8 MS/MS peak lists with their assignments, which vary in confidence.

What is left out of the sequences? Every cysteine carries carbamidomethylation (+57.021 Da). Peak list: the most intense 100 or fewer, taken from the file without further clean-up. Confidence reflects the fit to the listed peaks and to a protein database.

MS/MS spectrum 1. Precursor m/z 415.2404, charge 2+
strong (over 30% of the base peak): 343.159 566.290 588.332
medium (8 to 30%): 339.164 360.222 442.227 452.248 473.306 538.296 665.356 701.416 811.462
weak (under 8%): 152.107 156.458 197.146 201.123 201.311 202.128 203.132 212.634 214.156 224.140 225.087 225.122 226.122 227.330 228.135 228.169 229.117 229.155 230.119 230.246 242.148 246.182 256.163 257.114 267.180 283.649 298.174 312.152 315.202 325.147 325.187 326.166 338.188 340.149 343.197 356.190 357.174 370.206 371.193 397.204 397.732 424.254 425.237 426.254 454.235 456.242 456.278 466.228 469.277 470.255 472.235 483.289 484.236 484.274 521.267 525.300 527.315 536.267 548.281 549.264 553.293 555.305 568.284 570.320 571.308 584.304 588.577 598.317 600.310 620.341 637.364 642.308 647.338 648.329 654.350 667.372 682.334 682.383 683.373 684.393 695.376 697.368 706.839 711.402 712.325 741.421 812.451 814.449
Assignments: y2 +VK at 246.182; y3 +N at 360.222; y4 +L at 473.306; y5 +D at 588.332; y6 +L at 701.416; b2 +QL at 242.148; b3 +D at 357.174; b4 +L at 470.255; b5 +N at 584.304; b6 +V at 683.373; y2-H2O at 228.169; y2-NH3 at 229.155; y3-NH3 at 343.197; y4-NH3 at 456.278; y5-H2O at 570.320; y5-NH3 at 571.308; y6-NH3 at 684.393; b2-H2O at 224.140; b2-NH3 at 225.122; b3-H2O at 339.164; b3-NH3 at 340.149; b4-H2O at 452.248; b5-H2O at 566.290; b6-H2O at 665.356; a2 at 214.156; int(LD-CO) at 201.123; int(LN) at 228.135; int(LD) at 229.117; int(DLN) at 343.159; int(DLNV) at 442.227; int(LDLN) at 456.242; int(LD-CO) 13C at 202.128; int(LD) 13C at 230.119
Suggested sequence: QLDLNVK, tentative; or QDLLNVK, speculative
The order of two neighbouring residues is in doubt.

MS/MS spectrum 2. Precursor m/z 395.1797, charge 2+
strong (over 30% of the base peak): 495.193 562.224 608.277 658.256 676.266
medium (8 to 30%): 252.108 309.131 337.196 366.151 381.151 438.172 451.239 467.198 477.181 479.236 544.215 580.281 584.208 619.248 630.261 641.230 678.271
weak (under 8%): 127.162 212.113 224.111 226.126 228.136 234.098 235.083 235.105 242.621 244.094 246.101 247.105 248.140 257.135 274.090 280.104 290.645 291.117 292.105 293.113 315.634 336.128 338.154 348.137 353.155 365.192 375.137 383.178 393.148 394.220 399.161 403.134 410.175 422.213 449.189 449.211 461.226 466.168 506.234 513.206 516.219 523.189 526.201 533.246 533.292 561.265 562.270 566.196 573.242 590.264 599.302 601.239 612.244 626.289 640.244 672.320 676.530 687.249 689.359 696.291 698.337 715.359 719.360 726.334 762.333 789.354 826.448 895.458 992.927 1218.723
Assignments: y5 at 562.224; y6 +G at 619.248; y7 +G at 676.266; b3 +IGG at 228.136; b4 +H at 365.192; b5 +G at 422.213; b6 +G at 479.236; b7 +E at 608.277; y2-H2O at 293.113; y5-H2O at 544.215; y6-H2O at 601.239; y7-H2O at 658.256; b6-H2O at 461.226; b7-H2O at 590.264; a4 at 337.196; a5 at 394.220; a6 at 451.239; a7 at 580.281; precursor at 789.354; int(GGE) at 244.094; int(GGH) at 252.108; int(GGHG) at 309.131; int(HGGE) at 381.151
Suggested sequence: IGGHGGEY, firm

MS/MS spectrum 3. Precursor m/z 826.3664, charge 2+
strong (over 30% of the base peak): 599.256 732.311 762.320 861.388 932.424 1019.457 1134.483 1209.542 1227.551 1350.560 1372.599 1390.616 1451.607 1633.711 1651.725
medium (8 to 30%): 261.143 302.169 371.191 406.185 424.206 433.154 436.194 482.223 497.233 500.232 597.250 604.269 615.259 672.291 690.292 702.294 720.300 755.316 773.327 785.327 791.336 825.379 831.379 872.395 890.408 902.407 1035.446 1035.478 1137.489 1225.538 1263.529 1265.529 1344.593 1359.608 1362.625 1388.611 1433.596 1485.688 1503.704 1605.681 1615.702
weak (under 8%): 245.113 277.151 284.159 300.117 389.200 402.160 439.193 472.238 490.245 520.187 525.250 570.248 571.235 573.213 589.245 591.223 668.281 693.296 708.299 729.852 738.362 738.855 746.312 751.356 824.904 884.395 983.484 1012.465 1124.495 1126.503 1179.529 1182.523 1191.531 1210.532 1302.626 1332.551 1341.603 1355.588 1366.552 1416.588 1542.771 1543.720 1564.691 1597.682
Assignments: y3 +CAR at 406.185; y5 +YY at 732.311; y6 +V at 831.379; y7 +T at 932.424; y8 +S at 1019.457; y9 +D at 1134.483; y10 +E at 1263.529; y11 +S at 1350.560; y12 +T at 1451.607; y13 +L at 1564.691; b3 +SLT at 302.169; b4 +S at 389.200; b7 +EDS at 720.300; y11-H2O at 1332.551; y12-H2O at 1433.596; b3-H2O at 284.159; b4-H2O at 371.191; b5-H2O at 500.232; b6-H2O at 615.259; b7-H2O at 702.294; b9-H2O at 902.407; precursor at 1651.725; int(TSED) at 433.154
Suggested sequence: SLTSEDSTVYYCAR, fair

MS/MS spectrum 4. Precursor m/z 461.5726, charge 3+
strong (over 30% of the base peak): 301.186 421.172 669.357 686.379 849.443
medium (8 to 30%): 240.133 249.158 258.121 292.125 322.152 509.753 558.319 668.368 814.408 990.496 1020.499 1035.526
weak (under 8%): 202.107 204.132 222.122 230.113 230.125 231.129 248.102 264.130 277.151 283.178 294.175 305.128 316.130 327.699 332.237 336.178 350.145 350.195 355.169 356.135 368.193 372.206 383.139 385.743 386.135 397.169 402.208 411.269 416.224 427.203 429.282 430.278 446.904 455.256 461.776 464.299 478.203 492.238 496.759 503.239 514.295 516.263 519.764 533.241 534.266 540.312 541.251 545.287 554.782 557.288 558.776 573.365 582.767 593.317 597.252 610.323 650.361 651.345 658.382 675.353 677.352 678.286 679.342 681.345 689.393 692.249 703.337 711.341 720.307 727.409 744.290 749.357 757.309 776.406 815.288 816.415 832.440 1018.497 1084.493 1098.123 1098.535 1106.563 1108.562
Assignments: y2 +GK at 204.132; y3 +P at 301.186; y4 +K at 429.282; y5 +Q(+0.98) at 558.319; y6 +Q at 686.379; y7 +Y at 849.443; y8 +W at 1035.526; y9 +A at 1106.563; y10++ +I at 610.323; b2 +YI at 277.151; b4 +AW at 534.266; y4-H2O at 411.269; y6-NH3 at 669.357; y8-NH3 at 1018.497; y8-NH3++ at 509.753; b4-H2O at 516.263; a2 at 249.158; int(AW) at 258.121; int(YQ) at 292.125; int(YQQ(+0.98)) at 421.172; int(WYQ) at 478.203
Suggested sequence: YIAWYQQ(+0.98)KPGK, fair; or YLAWYQQ(+0.98)KPGK, speculative
I/L variants: identical fragment masses.

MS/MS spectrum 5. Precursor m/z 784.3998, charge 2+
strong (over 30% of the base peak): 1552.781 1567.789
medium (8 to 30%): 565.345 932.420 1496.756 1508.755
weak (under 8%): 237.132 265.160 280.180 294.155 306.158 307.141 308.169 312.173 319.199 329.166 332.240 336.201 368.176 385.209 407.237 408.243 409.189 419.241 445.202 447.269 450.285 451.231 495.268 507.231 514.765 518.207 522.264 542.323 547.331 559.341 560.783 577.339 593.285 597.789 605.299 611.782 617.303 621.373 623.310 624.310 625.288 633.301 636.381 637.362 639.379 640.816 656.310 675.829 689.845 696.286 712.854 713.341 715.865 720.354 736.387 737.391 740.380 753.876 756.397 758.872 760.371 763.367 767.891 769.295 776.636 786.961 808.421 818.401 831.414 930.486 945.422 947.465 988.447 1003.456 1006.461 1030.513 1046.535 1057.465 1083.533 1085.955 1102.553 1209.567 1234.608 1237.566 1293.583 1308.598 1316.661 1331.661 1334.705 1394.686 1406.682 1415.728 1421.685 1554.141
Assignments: y6 at 636.381; y8 +GD at 808.421; y10 +TH at 1046.535; y13 +VDA at 1331.661; y14++ +V at 715.865; b2 +HV at 237.132; b3 +V at 336.201; b4 +D at 451.231; b5 +A at 522.264; b6 +T at 623.310; b7 +H at 760.371; b9 +GD at 932.420; b12 +PHA at 1237.566; b13++ +L at 675.829; y10-H2O++ at 514.765; b6-H2O at 605.299; a12 at 1209.567; precursor at 1567.789
Suggested sequence: HVVDATHGDPHALKA, good

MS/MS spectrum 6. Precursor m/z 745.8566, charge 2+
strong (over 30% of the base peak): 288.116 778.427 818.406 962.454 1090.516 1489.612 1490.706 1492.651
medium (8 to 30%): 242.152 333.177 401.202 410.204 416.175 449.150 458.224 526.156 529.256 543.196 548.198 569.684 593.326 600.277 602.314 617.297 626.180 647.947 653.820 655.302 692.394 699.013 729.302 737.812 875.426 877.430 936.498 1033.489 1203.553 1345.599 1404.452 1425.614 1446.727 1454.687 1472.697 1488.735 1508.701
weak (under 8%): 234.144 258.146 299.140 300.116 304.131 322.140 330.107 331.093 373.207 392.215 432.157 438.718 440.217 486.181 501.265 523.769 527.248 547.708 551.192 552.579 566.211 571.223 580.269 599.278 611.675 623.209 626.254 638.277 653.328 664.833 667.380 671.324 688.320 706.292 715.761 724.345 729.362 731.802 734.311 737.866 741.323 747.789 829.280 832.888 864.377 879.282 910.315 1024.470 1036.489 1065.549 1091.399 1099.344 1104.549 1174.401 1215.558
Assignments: y3 +GEK at 333.177; y8 at 818.406; y9 +G at 875.426; y10 +S at 962.454; y11 +A at 1033.489; y12 +G at 1090.516; y13++ +I at 602.314; b3 +TGE at 288.116; b4 +I at 401.202; b5 +G at 458.224; b6 +A at 529.256; b14 at 1215.558; y2-H2O at 258.146; b5-H2O at 440.217; b8-H2O at 655.302; a4 at 373.207; a6 at 501.265; precursor at 1490.706
Suggested sequence: TGEIGASGPP(+15.99)GFAGEK, fair; or TGEIGASGP(+15.99)PGFAGEK, speculative
The peaks do not settle the modification site.

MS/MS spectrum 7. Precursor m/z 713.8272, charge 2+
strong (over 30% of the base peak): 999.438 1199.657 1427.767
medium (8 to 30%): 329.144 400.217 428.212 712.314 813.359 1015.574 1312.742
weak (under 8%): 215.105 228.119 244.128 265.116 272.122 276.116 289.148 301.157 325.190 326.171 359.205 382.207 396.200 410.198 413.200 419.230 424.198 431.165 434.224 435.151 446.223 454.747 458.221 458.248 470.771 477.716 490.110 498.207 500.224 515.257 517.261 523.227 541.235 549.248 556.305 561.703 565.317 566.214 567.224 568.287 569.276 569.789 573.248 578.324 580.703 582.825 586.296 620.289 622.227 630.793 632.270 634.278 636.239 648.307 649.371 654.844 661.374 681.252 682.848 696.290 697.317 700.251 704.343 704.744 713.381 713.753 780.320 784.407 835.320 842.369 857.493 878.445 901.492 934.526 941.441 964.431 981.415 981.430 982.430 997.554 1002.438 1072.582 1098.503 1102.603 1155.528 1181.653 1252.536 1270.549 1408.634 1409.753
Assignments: y4 at 434.224; y5 +D at 549.248; y7 +TY at 813.359; y8 +W at 999.438; y8++ at 500.224; y9 +V at 1098.503; y10 +G at 1155.528; y11 +D at 1270.549; b3 +GVD at 272.122; b4 +G at 329.144; b5 +V at 428.212; y8-H2O at 981.430; y11-H2O at 1252.536; b5-H2O at 410.198; a3 at 244.128; a5 at 400.217
Suggested sequence: GVDGVWTYDDATK, firm

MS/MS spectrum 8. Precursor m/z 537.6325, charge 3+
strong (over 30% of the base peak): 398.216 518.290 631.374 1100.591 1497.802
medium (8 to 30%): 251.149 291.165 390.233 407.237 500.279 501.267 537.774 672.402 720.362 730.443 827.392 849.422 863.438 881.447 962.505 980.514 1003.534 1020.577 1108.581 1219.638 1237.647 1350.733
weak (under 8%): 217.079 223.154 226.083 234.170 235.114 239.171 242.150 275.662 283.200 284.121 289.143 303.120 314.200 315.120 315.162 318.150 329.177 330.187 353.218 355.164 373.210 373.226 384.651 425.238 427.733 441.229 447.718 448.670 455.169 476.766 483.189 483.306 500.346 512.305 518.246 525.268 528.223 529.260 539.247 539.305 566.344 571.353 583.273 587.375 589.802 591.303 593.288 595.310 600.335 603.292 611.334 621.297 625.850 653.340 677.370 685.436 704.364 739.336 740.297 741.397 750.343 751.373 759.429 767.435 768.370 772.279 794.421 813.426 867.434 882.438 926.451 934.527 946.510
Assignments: y3 +SGK at 291.165; y4 +V at 390.233; y5 +Q at 518.290; y6 +I at 631.374; y7 +V at 730.443; y9 +ES at 946.510; y10 +G at 1003.534; y11 +P at 1100.591; y12 +H at 1237.647; y13 +L at 1350.733; y14 +F at 1497.802; b7 at 794.421; b8 +S at 881.447; b8++ at 441.229; b9 +V at 980.514; b11++ +IQ at 611.334; y4-NH3 at 373.210; y5-H2O at 500.279; y5-NH3 at 501.267; y12-H2O at 1219.638; b8-H2O at 863.438; b9-H2O at 962.505; int(ES) at 217.079; int(LH-CO) at 223.154; int(IQ) at 242.150; int(LH) at 251.149; int(PGE) at 284.121; int(FLH) at 398.216
Suggested sequence: IFLHPGESVIQVSGK, firm

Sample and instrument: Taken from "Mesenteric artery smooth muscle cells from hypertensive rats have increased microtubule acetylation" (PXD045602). The sample analysed here came from Rattus norvegicus. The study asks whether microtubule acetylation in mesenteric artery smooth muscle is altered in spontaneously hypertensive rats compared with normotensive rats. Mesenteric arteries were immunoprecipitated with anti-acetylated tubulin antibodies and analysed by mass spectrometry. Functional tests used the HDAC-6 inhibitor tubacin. Protease: trypsin. Source instrument: timsTOF Pro. Fragment peaks have been charge-reduced to 1+ wherever their charge could be determined.